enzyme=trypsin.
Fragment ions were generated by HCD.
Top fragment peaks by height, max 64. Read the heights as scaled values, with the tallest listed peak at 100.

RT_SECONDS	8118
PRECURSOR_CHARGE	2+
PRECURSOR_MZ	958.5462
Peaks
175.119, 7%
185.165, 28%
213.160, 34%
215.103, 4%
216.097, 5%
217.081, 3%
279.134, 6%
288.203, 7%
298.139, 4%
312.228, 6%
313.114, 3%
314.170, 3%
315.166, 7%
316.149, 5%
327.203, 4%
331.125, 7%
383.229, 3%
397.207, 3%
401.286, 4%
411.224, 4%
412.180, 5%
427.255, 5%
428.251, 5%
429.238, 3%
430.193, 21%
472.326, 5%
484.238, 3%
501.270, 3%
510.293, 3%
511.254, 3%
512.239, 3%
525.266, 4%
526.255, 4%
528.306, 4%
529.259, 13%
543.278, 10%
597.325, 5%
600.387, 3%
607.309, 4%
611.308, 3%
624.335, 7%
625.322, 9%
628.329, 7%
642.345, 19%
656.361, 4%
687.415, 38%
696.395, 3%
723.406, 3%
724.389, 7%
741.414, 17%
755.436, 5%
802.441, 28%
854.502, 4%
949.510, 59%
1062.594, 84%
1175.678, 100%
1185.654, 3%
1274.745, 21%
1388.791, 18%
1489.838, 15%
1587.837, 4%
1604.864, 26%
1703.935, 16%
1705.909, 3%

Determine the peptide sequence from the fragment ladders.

Precursor neutral mass is 1915.078 Da (m/z 958.5462, charge state 2+).

y ladder, starting at 19.018 for water plus a proton, read from the C-terminus:
y1 175.119: +156.101 = R
y2 288.203: +113.084 = L/I
y3 401.286: +113.083 = L/I
y4 472.326: +71.040 = A
y5 600.387: +128.061 = Q
y6 687.415: +87.028 = S
y7 802.441: +115.026 = D
y8 949.510: +147.069 = F
y9 1062.594: +113.084 = L/I
y10 1175.678: +113.084 = L/I
y11 1274.745: +99.067 = V
y12 1388.791: +114.046 = N
y13 1489.838: +101.047 = T
y14 1604.864: +115.026 = D
y15 1703.935: +99.071 = V
Between the last y ion and the whole peptide (MH+): 212.15 = a gap that may be L/I + V (this step gives no order)

b series from the N-terminal end, starting value H+ (1.007):
b2 213.160: +212.153 = a gap that may be L/I + V (this step gives no order)
b3 312.228: +99.068 = V
b4 427.255: +115.027 = D
b5 528.306: +101.051 = T
b6 642.345: +114.039 = N
b7 741.414: +99.069 = V
b8 854.502: +113.088 = L/I

Together the steps give [gap 212.153]VDTNVLLFDSQALLR, with each open stretch written as its mass. Any L could be I.

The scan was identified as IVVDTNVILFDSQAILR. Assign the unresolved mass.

- IV: calculated 212.152, observed 212.153
Its calculated mass is 1915.078 Da, and the precursor gives 1915.078.

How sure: 99%
Ions assigned: 1175.678 (y10); 1062.594 (y9); 949.510 (y8); 687.415 (y6); 213.160 (b2); 185.165 (a2); 802.441 (y7); 1604.864 (y14); 1274.745 (y11); 430.193 (VDTN internal); 642.345 (b6); 1388.791 (y12); 741.414 (b7); 1703.935 (y15); 1489.838 (y13); 625.322 (b6-NH3); 331.125 (DTN internal); 288.203 (y2); 624.335 (b6-H2O); 175.119 (y1); 724.389 (b7-NH3); 315.166 (TNV internal); 312.228 (b3); 216.097 (TN internal); 427.255 (b4); 428.251 (TNVI internal); 472.326 (y4); 316.149 (VDT internal); 528.306 (b5); 854.502 (b8); 298.139 (VDT-H2O internal); 1587.837 (y14-NH3); 401.286 (y3); 215.103 (VD internal); 327.203 (NVI internal); 510.293 (b5-H2O); 600.387 (y5); 217.081 (DT internal); 723.406 (b7-H2O); 314.170 (VVD internal); 313.114 (DTN-H2O internal)